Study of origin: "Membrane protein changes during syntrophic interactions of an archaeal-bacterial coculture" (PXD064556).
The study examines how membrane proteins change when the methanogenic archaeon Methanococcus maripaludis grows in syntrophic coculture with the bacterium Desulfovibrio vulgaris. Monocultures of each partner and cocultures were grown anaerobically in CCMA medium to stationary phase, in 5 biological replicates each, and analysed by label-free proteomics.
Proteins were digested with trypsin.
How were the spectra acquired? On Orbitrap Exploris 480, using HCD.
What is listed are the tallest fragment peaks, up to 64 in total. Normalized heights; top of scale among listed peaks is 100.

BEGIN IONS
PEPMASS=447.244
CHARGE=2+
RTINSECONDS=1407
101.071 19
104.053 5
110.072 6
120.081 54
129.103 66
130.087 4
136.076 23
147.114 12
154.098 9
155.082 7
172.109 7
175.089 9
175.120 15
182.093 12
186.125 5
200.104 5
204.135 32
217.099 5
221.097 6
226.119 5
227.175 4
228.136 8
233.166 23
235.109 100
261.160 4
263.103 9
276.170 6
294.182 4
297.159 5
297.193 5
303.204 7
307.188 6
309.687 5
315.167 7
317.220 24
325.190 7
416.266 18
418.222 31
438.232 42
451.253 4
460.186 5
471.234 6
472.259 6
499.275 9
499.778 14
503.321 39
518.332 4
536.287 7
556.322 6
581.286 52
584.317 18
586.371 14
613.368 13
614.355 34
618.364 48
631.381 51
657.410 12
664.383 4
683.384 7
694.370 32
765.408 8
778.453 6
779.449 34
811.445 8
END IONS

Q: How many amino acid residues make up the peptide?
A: Peptide length = 8 residues.

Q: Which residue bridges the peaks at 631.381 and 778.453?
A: The two peaks differ by 147.072; this matches phenylalanine (F), residue mass 147.068.

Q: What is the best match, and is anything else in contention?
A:
1. DFQSVIGK (secure)

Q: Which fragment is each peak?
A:
- immonium Q, 101.071
- immonium F, 120.081
- y1-H2O, 129.103
- y1-NH3, 130.087
- y1, 147.114
- y2-H2O, 186.125
- y2, 204.135
- a2, 235.109
- b2, 263.103
- internal QSV-H2O, 297.159
- y6-H2O^2+, 307.188
- internal QSV, 315.167
- y3, 317.220
- precursor-H2O^2+, 438.232
- b4-H2O, 460.186
- y5, 503.321
- y6-H2O, 613.368
- y6-NH3, 614.355
- y6, 631.381
- y7, 778.453
Looks chimeric with: QRDAIVAGIGLAR, 3+, precursor 447.27. Ions: y1 175.120, y4 416.266, b4 471.234, b5 584.317, y6 586.371, y7 657.410, b6 683.384, b8 811.445